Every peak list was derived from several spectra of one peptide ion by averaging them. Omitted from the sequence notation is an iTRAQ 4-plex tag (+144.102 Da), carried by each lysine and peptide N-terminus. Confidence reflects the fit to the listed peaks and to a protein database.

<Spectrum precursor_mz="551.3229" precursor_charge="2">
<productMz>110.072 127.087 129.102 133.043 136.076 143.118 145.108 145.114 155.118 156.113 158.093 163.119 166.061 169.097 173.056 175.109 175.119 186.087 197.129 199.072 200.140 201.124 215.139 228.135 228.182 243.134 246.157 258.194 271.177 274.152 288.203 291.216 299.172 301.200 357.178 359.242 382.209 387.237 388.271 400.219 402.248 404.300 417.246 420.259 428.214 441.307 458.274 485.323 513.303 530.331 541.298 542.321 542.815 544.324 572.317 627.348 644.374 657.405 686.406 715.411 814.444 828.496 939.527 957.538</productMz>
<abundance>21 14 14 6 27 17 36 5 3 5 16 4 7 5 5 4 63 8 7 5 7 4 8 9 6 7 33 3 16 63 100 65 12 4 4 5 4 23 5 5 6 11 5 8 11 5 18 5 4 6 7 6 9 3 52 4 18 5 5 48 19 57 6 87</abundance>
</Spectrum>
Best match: EIANIEIR
Posterior probability: 99%
Could also be: -
Mods: only the fixed ones
Bond coverage: 7 of 7
Order not shown by the fragments: none
Labelled peaks: {"whole tag": 145.108, "y1-NH3": 158.093, "y1": 175.119, "int(AN)": 186.087, "int(NI-CO)": 200.140, "int(IE-CO)": 215.139, "int(NI)": 228.135, "int(IE)": 243.134, "a1": 246.157, "y2-NH3": 271.177, "b1": 274.152, "y2": 288.203, "int(IAN)": 299.172, "int(NIE)": 357.178, "a2": 359.242, "b2": 387.237, "y3-NH3": 400.219, "y3": 417.246, "int(ANIE)": 428.214, "b3": 458.274, "y4-NH3": 513.303, "y4": 530.331, "precursor-H2O++": 542.321, "precursor-NH3++": 542.815, "a4": 544.324, "b4": 572.317, "y5-NH3": 627.348, "y5": 644.374, "y6": 715.411, "b6": 814.444, "y7": 828.496}

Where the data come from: The sample was taken from Plasmodium falciparum. The fragments were produced by HCD.